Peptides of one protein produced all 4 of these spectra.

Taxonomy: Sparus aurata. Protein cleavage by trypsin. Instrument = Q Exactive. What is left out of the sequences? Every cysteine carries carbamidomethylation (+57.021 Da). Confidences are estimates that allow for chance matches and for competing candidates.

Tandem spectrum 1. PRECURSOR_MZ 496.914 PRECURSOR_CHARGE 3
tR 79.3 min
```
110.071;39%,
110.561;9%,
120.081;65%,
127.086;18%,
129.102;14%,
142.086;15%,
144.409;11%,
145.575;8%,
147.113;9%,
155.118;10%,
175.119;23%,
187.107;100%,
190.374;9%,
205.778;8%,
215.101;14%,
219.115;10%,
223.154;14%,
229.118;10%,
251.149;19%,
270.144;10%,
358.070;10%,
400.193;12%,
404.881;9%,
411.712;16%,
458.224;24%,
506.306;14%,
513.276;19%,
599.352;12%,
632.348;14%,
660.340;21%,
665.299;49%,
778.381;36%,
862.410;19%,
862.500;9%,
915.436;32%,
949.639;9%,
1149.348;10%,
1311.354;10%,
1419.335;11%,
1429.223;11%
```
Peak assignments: 175.119 (y1), 145.575 (y2^2), 665.299 (y5), 778.381 (y6), 915.436 (y7), 458.224 (y7^2), 215.101 (b2), 187.107 (a2), 223.154 (int LH-CO), 251.149 (int LH), 110.071 (imm H), 120.081 (imm F)
Top candidate: DVM[+15.9949]VLHINNFDR
P(correct): 99%

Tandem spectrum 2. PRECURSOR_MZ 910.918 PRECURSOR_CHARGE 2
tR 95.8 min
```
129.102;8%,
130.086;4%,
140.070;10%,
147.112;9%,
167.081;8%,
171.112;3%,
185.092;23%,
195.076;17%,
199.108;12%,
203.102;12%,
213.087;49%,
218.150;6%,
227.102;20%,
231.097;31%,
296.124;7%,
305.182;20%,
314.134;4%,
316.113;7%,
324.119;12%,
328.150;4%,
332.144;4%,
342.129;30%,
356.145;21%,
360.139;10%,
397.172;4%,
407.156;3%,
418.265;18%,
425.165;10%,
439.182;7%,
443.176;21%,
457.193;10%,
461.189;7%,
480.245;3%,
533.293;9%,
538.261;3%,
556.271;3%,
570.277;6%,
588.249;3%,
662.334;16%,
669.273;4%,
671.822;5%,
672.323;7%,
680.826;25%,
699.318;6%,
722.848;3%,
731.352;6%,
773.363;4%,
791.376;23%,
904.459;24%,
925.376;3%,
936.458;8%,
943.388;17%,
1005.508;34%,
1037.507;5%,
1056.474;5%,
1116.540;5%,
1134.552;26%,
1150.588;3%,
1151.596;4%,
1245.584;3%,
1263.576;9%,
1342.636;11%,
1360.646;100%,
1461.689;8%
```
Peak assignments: 147.112 (y1), 218.150 (y2), 305.182 (y3), 418.265 (y4), 533.293 (y5), 662.334 (y6), 791.376 (y7), 904.459 (y8), 1005.508 (y9), 1134.552 (y10), 1360.646 (y12), 680.826 (y12^2), 1461.689 (y13), 731.352 (y13^2), 231.097 (b2), 360.139 (b3), 461.189 (b4), 129.102 (y1-H2O), 130.086 (y1-NH3), 773.363 (y7-H2O), 1116.540 (y10-H2O), 1245.584 (y11-H2O), 1342.636 (y12-H2O), 671.822 (y12-H2O^2), 213.087 (b2-H2O), 342.129 (b3-H2O), 443.176 (b4-H2O), 669.273 (b6-H2O), 203.102 (a2), 332.144 (a3), 171.112 (int TP-CO), 199.108 (int TP), 227.102 (int PE), 328.150 (int ETP), 356.145 (int PEE), 457.193 (int ETPE), 570.277 (int PEETL), 699.318 (int PEETLE), 672.323 (y12-H2O^2 isotope)
Top candidate: ETETPEETLEEDISAK
P(correct): 99%

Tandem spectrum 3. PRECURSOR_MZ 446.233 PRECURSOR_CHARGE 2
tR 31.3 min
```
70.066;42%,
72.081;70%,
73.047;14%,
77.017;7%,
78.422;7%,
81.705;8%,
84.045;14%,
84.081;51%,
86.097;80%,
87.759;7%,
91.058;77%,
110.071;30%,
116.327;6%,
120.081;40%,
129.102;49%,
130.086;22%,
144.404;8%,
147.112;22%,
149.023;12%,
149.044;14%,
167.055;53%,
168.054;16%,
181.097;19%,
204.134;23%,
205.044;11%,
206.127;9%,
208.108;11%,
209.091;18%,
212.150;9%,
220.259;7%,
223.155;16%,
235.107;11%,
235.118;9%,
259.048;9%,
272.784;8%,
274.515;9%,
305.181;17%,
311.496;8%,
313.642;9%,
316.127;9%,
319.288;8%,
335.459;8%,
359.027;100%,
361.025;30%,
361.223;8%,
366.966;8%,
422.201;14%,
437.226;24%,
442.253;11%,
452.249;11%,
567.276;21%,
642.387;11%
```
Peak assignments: 147.112 (y1), 204.134 (y2), 305.181 (y3), 452.249 (y4), 567.276 (y5), 129.102 (y1-H2O), 130.086 (y1-NH3), 208.108 (b2-H2O), 209.091 (b2-NH3), 422.201 (b4-H2O), 437.226 (prec-H2O^2), 70.066 (imm P), 72.081 (imm V), 84.045 (imm Q-NH3), 84.081 (imm K-NH3), 120.081 (imm F)
Top candidate: QPVDFTGK
P(correct): 99%

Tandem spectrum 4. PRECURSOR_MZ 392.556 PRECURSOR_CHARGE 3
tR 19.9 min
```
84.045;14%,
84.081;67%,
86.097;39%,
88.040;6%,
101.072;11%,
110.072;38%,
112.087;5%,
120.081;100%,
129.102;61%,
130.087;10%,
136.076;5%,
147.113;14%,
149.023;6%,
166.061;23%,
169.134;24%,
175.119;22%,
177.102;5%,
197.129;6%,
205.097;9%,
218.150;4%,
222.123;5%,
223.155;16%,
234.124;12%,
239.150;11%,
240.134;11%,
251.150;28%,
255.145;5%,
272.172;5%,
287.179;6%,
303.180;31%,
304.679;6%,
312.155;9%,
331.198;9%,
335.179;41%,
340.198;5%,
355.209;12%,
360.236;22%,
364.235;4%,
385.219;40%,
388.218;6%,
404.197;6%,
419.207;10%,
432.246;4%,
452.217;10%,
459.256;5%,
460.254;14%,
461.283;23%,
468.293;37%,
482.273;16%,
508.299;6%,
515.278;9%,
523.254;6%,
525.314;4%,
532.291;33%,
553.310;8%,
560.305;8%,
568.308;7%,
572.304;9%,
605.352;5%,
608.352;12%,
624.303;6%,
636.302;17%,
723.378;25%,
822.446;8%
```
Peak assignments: 175.119 (y1), 360.236 (y3), 461.283 (y4), 608.352 (y5), 304.679 (y5^2), 723.378 (y6), 822.446 (y7), 460.254 (y8^2), 568.308 (b5), 515.278 (y9-H2O^2), 239.150 (b2-H2O), 240.134 (b2-NH3), 120.081 (b2-H2O^2), 312.155 (int PVD), 84.045 (imm Q-NH3), 84.081 (imm K-NH3), 88.040 (imm D), 101.072 (imm Q), 112.087 (imm R-NH3)
Top candidate: KQPVDFTGKR
P(correct): 99%

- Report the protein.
  Protein disulfide-isomerase (LOC115582785, A0A671XCS0).

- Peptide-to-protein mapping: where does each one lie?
  ETETPEETLEEDISAK (33-48), DVMVLHINNFDR (72-83), KQPVDFTGKR (158-167), QPVDFTGK (159-166).

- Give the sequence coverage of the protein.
  Together they cover 38 out of 605 residues (6%).